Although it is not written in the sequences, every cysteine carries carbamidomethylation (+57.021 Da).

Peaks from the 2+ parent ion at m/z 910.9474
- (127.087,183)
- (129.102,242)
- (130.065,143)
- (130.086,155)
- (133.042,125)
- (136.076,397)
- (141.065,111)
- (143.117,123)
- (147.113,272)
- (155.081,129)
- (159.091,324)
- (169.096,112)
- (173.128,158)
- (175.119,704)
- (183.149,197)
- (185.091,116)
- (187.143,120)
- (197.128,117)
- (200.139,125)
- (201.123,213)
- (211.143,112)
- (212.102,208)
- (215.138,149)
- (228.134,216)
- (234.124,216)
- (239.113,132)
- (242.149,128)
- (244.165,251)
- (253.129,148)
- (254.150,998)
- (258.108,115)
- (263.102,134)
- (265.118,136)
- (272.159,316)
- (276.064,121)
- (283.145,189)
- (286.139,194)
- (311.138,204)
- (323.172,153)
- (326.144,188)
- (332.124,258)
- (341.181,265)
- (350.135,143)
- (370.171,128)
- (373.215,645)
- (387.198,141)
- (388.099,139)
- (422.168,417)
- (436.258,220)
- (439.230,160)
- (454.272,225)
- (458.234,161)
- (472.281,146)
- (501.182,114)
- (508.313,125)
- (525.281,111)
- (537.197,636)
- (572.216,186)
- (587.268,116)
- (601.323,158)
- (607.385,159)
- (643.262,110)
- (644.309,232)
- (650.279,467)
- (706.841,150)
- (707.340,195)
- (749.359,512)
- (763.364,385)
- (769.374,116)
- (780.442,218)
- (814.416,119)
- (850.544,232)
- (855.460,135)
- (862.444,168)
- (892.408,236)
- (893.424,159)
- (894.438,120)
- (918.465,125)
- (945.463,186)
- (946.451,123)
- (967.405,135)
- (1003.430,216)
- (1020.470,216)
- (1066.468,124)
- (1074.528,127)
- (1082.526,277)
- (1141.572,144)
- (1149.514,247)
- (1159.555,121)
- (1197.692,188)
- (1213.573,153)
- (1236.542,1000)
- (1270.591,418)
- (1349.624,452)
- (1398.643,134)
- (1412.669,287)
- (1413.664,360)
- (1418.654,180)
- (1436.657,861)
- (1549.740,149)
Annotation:
147.113  y1+ +K
422.168  y3+ +CD
537.197  y4+ +D
650.279  y5+ +L
763.364  y6+ +L
892.408  y7+ +E
1020.470  y8+ +Q
1149.514  y9+ +E
1236.542  y10+ +S
1349.624  y11+ +L
1436.657  y12+ +S
1549.740  y13+ +L
272.159  b3+ +GTL
472.281  b5+ +LS
129.102  y1-H2O+
130.086  y1-NH3+
1418.654  y12-H2O+
141.065  b2-H2O+
254.150  b3-H2O+
244.165  a3+
133.042  immonium C(cam)
Best match: GTLLSLSEQELLDCDK
Match probability: 0.99
Precursor mass error: -3.9 ppm; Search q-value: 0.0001; Protein match: Cathepsin F (Ctsf, Q9R013); Position in protein: 291-306; Protein's organism: Mus musculus; Precursor neutral mass: 1819.880 Da

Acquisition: Organism of origin: Mus musculus. Experimental condition: genotype: wild type. The protease here was trypsin. MS instrument: Q Exactive Plus | fragmentation: HCD.